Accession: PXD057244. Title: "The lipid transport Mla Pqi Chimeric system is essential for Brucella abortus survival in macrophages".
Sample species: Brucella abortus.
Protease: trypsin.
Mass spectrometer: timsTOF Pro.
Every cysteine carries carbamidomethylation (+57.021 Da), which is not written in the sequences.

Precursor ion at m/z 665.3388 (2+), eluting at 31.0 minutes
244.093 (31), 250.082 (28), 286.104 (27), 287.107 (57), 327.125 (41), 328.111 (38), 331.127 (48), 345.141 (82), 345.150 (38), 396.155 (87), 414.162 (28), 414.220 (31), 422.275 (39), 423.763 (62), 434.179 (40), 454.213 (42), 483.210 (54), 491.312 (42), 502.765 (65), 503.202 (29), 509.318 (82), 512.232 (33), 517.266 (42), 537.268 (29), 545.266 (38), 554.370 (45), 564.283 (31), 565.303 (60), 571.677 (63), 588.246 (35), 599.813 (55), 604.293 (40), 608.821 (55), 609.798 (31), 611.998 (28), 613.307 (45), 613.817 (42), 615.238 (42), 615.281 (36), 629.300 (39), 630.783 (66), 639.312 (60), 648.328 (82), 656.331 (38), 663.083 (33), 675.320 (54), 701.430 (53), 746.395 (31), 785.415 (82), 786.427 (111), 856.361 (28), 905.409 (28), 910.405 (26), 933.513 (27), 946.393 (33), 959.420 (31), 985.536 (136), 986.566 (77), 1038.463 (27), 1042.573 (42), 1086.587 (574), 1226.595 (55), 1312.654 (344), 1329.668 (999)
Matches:
  NETSLFESFKK (confidence 99%)
PTMs: none | Calculated monoisotopic mass: 1328.6612 Da | Error: +1.4 ppm | Matched intensity: 48% | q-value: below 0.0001 | Protein: Putative binding protein BruAb2_0648 (BruAb2_0648, Q577X5) | Protein's organism: Brucella abortus | Observed mass: 1328.663 Da | Stretches of unproven order: N1-E2, S4-L5, F6-E7, F9-K11
Marked peaks: 422.275 y(3); 509.318 y(4); 785.415 y(6); 985.536 y(8); 1086.587 y(9); 244.093 b(2); 345.141 b(3); 545.266 b(5); 599.813 y(10)-NH3^2+; 327.125 b(3)-H2O; 328.111 b(3)-NH3; 414.162 b(4)-H2O; 517.266 a(5); 656.331 precursor-H2O^2+; 1329.668 precursor